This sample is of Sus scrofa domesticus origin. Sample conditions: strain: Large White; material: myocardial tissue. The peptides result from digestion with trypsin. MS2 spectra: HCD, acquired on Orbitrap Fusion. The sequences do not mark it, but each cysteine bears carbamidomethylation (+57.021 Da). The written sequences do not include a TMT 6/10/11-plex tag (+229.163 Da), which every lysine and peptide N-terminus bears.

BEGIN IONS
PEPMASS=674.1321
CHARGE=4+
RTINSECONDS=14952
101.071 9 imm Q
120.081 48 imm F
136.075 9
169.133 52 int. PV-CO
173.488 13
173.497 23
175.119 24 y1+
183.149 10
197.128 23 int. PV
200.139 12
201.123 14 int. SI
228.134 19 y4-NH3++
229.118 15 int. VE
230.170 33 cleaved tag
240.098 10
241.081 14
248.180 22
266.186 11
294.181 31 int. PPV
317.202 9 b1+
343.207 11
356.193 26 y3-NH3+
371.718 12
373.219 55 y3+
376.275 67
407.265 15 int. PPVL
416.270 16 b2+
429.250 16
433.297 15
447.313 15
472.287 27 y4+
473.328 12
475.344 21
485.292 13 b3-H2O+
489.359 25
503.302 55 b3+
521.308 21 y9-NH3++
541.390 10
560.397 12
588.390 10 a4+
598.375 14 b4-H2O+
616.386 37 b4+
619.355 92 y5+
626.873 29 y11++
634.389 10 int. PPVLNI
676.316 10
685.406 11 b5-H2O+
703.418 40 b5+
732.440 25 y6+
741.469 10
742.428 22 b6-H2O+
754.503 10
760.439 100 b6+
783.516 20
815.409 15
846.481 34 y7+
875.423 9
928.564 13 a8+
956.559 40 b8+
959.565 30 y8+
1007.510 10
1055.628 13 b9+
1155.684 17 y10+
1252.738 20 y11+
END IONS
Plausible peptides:
- SVSISGPVVEEQPPVLNIFVPTR, probability 99%
Modifications: only the fixed ones; Formula: C120[13C]4H202N29[15N]O36; Monoisotopic mass: 2692.5003 Da; Error: -0.4 ppm; Share of listed intensity explained: 71%; Cleavages seen: 17 of 22; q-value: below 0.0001; Stretches of unproven order: P7-V8, E10-Q12, P14-V15, P21-T22